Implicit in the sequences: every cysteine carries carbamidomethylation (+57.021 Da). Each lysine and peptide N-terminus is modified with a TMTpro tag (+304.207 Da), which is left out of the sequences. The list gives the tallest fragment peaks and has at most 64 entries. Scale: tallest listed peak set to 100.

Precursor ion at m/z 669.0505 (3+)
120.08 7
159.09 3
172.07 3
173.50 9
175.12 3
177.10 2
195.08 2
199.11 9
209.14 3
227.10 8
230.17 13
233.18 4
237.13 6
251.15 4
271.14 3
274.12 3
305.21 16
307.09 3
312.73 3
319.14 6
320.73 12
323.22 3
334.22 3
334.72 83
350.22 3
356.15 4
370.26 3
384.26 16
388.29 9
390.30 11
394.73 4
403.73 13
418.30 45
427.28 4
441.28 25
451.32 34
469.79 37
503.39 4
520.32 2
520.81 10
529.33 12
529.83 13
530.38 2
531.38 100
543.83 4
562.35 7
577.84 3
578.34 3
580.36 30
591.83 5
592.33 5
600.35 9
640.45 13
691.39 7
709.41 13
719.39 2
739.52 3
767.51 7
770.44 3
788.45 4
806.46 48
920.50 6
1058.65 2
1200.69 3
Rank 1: ILHVNGFNPEEK [99%]
Elemental formula: C79[13C]14H147N19[15N]4O25
Calculated monoisotopic mass: 2004.1290 Da
Precursor mass error: +0.4 ppm
Bond coverage: 11 of 11
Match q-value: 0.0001
Protein: Guanine nucleotide-binding protein G(olf) subunit alpha (Gnal, G3V8E8)
Species: Rattus norvegicus
Residues whose order the peaks leave open: none
Annotation:
120.08 7 imm F
159.09 3 unassigned
172.07 3 NG internal
173.50 9 unassigned
175.12 3 unassigned
177.10 2 unassigned
195.08 2 unassigned
199.11 9 PE-CO internal
209.14 3 HV-CO internal
227.10 8 PE internal
230.17 13 unassigned
233.18 4 unassigned
237.13 6 HV internal
251.15 4 LH internal
271.14 3 VNG internal
274.12 3 unassigned
305.21 16 whole tag
307.09 3 unassigned
312.73 3 unassigned
319.14 6 NGF internal
320.73 12 unassigned
323.22 3 unassigned
334.22 3 unassigned
334.72 83 b3 2+
350.22 3 LHV internal
356.15 4 PEE internal
370.26 3 unassigned
384.26 16 b4 2+
388.29 9 unassigned
390.30 11 a1
394.73 4 y4-H2O 2+
403.73 13 y4 2+
418.30 45 b1
427.28 4 unassigned
441.28 25 b5 2+
451.32 34 y1
469.79 37 b6 2+
503.39 4 a2
520.32 2 unassigned
520.81 10 unassigned
529.33 12 unassigned
529.83 13 unassigned
530.38 2 unassigned
531.38 100 b2
543.83 4 unassigned
562.35 7 y2-H2O
577.84 3 unassigned
578.34 3 unassigned
580.36 30 y2
591.83 5 b8-NH3 2+
592.33 5 b8-NH3 2+ M+1
600.35 9 b8 2+
640.45 13 a3
691.39 7 y3-H2O
709.41 13 y3
719.39 2 unassigned
739.52 3 a4
767.51 7 b4
770.44 3 unassigned
788.45 4 y4-H2O
806.46 48 y4
920.50 6 y5
1058.65 2 unassigned
1200.69 3 unassigned

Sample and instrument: Organism(s): Rattus norvegicus. The sample: material: whole brain. Cleavage enzyme: trypsin. Acquisition: HCD on Orbitrap Fusion.